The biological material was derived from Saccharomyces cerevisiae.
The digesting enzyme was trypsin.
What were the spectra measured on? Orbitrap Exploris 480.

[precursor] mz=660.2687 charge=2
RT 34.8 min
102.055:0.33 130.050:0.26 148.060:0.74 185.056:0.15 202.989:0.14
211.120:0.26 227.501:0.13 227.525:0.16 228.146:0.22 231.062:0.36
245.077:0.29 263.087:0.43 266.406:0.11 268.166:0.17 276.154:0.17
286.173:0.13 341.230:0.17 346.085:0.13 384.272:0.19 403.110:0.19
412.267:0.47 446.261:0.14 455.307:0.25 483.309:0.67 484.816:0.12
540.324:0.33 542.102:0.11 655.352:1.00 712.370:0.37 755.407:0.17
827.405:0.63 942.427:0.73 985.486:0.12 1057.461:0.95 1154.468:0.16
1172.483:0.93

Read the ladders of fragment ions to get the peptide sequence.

The 2+ precursor at m/z 660.2687 corresponds to a neutral mass of 1318.523 Da.

Start at 1.007 (a proton) and follow the b series from the N-terminus:
b2 228.146: +227.139 = a gap that could be A + R, or L/I + N, or Q + V
b3 341.230: +113.084 = L/I
b4 412.267: +71.037 = A
b5 483.309: +71.042 = A
b6 540.324: +57.015 = G
b7 655.352: +115.028 = D
b8 712.370: +57.018 = G
b9 827.405: +115.035 = D
b10 942.427: +115.022 = D
b11 1057.461: +115.034 = D
b12 1172.483: +115.022 = D
Gap between the last b ion and the whole peptide (MH+, less water): 129.04 = E

These steps get as far as [gap 227.139]LAAGDGDDDDE, leaving the gaps open. I and L are not distinguished.

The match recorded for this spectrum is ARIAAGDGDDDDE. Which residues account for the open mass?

227.139 Da is AR, whose residues add up to 227.138.
The peptide's calculated mass is 1318.527 Da.

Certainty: 99%
Matched peaks:
655.352  b7
1057.461  b11
1172.483  b12
148.060  y1
942.427  b10
483.309  b5
827.405  b9
412.267  b4
263.087  y2
712.370  b8
231.062  int DD
540.324  b6
102.055  immonium E
245.077  y2-H2O
130.050  y1-H2O
211.120  b2-NH3
455.307  a5
228.146  b2
384.272  a4
403.110  int DGDD
341.230  b3
1154.468  b12-H2O